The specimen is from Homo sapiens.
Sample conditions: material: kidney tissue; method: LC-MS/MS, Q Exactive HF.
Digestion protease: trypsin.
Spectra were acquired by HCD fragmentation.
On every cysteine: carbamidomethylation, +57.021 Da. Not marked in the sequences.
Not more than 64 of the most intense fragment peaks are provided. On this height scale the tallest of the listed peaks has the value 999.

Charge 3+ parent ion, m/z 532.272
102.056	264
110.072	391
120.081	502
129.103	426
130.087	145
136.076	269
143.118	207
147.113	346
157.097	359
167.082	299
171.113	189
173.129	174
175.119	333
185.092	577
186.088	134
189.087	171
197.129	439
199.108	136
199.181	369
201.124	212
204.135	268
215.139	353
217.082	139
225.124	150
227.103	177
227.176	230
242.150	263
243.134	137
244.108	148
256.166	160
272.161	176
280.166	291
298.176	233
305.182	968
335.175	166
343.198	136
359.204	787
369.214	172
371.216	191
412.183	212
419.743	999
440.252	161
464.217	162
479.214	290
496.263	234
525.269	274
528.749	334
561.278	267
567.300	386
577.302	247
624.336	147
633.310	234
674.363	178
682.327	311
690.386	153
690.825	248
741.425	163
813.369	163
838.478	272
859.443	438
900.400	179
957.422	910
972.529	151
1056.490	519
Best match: PSIAAVVGSMDAHPSR [0.99]
Mods: none; Molecular formula: C67H111N21O22S; Intensity explained: 41%; From protein: Protein argonaute-3 (AGO3, Q9H9G7); Species: Homo sapiens; Neutral mass: 1593.794 Da; Residues the ladder does not order: P1-S2, P14-S15
Fragment matches: 110.072 [Imm-H] | 157.097 [a(2)] | 167.082 [b(2)-H2O] | 175.119 [y(1)] | 185.092 [b(2)] | 242.150 [int(AAV)] | 256.166 [int(IAA)] | 272.161 [int(SIA)] | 280.166 [b(3)-H2O] | 298.176 [b(3)] | 343.198 [int(SIAA)] | 359.204 [y(3)] | 369.214 [b(4)] | 440.252 [b(5)] | 479.214 [y(9)++] | 496.263 [y(4)] | 528.749 [y(10)++] | 567.300 [y(5)] | 682.327 [y(6)] | 813.369 [y(7)] | 900.400 [y(8)] | 957.422 [y(9)] | 1056.490 [y(10)]